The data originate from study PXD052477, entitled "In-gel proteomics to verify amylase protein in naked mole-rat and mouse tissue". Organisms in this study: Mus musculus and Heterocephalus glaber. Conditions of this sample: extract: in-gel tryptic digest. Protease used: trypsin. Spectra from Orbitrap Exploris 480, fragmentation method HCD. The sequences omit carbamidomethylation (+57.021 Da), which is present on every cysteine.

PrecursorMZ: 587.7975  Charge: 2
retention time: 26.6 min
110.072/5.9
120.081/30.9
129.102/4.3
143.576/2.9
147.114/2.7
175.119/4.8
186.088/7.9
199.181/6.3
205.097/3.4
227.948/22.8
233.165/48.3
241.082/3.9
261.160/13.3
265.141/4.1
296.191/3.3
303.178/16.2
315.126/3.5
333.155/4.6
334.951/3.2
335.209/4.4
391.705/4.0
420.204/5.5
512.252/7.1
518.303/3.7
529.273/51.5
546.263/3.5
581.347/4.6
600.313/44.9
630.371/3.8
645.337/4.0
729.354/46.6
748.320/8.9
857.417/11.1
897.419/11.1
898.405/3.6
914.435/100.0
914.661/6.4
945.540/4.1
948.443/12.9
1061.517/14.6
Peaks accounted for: 914.44: y8, 529.27: y4, 233.17: a2, 729.35: y6, 600.31: y5, 120.08: immonium F, 303.18: y2, 1061.52: y9, 261.16: b2, 857.42: y7, 897.42: y8-NH3, 186.09: int GQ, 512.25: y4-NH3, 420.20: y7-H2O++, 175.12: y1, 333.16: int FGQ, 205.10: int FG
Peptide call: LFGQEAPEQR
Certainty: 0.99
Modified residues: none
Explained intensity: 77%
Precursor neutral mass: 1173.580 Da
Residues whose order the peaks leave open: P7-E8